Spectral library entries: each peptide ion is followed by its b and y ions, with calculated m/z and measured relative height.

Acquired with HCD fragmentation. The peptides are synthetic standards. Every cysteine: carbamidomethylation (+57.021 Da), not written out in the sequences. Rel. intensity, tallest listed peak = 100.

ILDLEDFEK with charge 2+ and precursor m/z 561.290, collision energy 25
147.113 1.0 y1
227.175 31.0 b2
342.202 10.0 b3
423.224 3.0 y3
504.748 3.0 y8^2
538.251 4.0 y4
667.293 9.0 y5
780.377 12.0 y6
895.404 100.0 y7
1008.488 23.0 y8

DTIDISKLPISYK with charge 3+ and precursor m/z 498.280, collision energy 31
147.113 26.0 y1
217.082 40.0 b2
304.176 26.0 y5^2
310.176 15.0 y2
330.166 4.0 b3
360.718 3.0 y6^2
397.208 31.0 y3
424.766 8.0 y7^2
445.193 14.0 b4
468.282 25.0 y8^2
492.274 4.0 b9^2
510.292 11.0 y4
524.824 28.0 y9^2
558.277 7.0 b5
582.337 84.0 y10^2
607.345 100.0 y5
638.879 74.0 y11^2
645.309 5.0 b6
689.403 5.0 y12^2
720.429 36.0 y6
848.524 13.0 y7
886.488 4.0 b8
935.556 39.0 y8
1048.640 7.0 y9
1163.667 5.0 y10

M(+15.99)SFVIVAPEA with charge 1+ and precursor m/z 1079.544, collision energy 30
235.075 34.0 b2
316.150 43.0 y3
382.143 78.0 b3
387.187 15.0 y4
481.212 100.0 b4
594.296 41.0 b5
599.340 8.0 y6
693.364 20.0 b6

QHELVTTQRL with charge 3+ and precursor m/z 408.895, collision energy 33
132.102 34.0 y1
259.158 5.0 y4^2
266.125 24.0 b2
288.203 10.0 y2
395.167 61.0 b3
416.262 51.0 y3
508.251 38.0 b4
517.309 100.0 y4
607.320 12.0 b5
618.357 100.0 y5
717.425 5.0 y6

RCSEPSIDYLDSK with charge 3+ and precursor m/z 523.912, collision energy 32
147.113 11.0 y1
234.145 42.0 y2
267.110 5.0 b4^2
315.637 2.0 b5^2
317.139 6.0 b2
349.172 25.0 y3
359.153 6.0 b6^2
404.171 13.0 b3
462.256 22.0 y4
519.261 9.0 y9^2
533.214 100.0 b4
625.319 32.0 y5
630.266 3.0 b5
717.298 64.0 b6
740.346 79.0 y6
830.383 4.0 b7
853.430 17.0 y7
940.462 13.0 y8
945.409 9.0 b8
1037.515 4.0 y9
1108.473 2.0 b9

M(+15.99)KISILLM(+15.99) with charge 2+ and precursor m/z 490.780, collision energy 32
166.053 100.0 y1
276.138 13.0 b2
279.137 39.0 y2
389.222 11.0 b3
392.221 3.0 y3
476.254 4.0 b4
589.338 16.0 b5
702.422 24.0 b6
815.506 7.0 b7